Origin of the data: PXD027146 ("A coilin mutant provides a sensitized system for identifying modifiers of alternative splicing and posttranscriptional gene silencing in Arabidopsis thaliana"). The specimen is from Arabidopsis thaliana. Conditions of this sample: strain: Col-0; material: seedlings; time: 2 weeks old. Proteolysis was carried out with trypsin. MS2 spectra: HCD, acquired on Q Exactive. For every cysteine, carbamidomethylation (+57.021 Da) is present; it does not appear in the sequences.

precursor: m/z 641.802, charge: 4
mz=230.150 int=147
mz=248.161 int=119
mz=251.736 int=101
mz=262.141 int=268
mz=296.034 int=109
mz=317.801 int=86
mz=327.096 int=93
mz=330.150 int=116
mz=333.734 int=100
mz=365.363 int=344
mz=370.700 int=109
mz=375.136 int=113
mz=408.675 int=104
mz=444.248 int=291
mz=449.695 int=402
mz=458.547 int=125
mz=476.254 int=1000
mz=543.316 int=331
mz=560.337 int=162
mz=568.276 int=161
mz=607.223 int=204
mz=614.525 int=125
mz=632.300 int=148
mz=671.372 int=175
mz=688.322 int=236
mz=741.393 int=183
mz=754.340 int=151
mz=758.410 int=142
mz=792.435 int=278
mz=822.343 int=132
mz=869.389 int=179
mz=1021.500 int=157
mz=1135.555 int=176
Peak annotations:
m/z 230.150: y2-H2O
m/z 248.161: y2
m/z 330.150: int. PMT
m/z 370.700: b7-H2O²⁺
m/z 444.248: b4
m/z 476.254: y4
m/z 543.316: b5
m/z 568.276: y10²⁺
m/z 632.300: y11²⁺
m/z 671.372: b6
m/z 688.322: y12-NH3²⁺
m/z 754.340: y13²⁺
m/z 758.410: b7
m/z 792.435: y7
m/z 1021.500: y9
m/z 1135.555: y10
Rank 1: KSLDVQSANNDEQNNDSTKPMTK [very high, 99%]
PTMs: none
Calculated monoisotopic mass: 2563.1820 Da
Explained intensity: 57%
Cleavages seen: 11 of 22
Source protein: Coilin (COIL, Q8RWK8)
Observed mass: 2563.179 Da
Order taken from the database: K1-D4, A8-N10, D11-E12, N15-D16, S17-K19, P20-M21, T22-K23